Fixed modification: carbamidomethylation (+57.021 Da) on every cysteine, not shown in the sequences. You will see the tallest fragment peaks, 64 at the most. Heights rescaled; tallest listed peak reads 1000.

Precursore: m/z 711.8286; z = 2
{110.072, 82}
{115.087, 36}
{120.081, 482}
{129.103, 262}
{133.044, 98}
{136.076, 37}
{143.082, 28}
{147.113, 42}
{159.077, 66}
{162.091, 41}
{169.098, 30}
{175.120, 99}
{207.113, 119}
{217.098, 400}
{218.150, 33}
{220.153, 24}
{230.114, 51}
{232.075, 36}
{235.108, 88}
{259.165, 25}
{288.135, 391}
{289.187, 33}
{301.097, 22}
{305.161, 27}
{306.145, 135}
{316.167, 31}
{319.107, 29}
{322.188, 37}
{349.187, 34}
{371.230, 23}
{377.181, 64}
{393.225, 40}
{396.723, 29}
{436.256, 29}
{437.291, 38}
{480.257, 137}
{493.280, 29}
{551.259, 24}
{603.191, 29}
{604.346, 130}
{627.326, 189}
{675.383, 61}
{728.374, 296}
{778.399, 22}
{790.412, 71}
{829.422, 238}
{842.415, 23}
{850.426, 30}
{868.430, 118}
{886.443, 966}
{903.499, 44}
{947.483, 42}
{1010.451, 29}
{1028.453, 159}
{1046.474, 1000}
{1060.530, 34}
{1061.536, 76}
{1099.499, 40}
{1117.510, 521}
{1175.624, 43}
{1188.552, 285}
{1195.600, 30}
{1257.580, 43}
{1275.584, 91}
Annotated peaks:
115.087,AA-CO internal
120.081,imm F
133.044,imm C(cam)
143.082,AA internal
159.077,SA internal
175.120,y1
207.113,a2
217.098,b2-H2O
230.114,SAA internal
232.075,AC internal
235.108,b2
288.135,b3-H2O
301.097,CGT-H2O internal
305.161,y2-NH3
306.145,b3
319.107,CGT internal
322.188,y2
349.187,a4
377.181,b4
393.225,y3
480.257,y4
627.326,y5
728.374,y6
829.422,y7
868.430,y8-H2O
886.443,y8
1046.474,y9
1099.499,y10-H2O
1117.510,y10
1188.552,y11
1257.580,y12-H2O
1275.584,y12
Possible identities:
#1 FSAACGTTFSAFR (secure, 99%)
Elemental formula: C63H91N17O19S | Calculated mass: 1421.6398 Da | Protein match: Probable membrane transporter protein (FUT82_14220, A0A0B7GXT5) | Precursor neutral mass: 1421.643 Da | Order not shown by the fragments: none

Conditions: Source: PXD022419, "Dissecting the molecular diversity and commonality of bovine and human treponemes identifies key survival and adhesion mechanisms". Experimental condition: organism: Treponema phagedenis; material: cell pellet. Digested with trypsin. The instrument in this experiment was Q Exactive.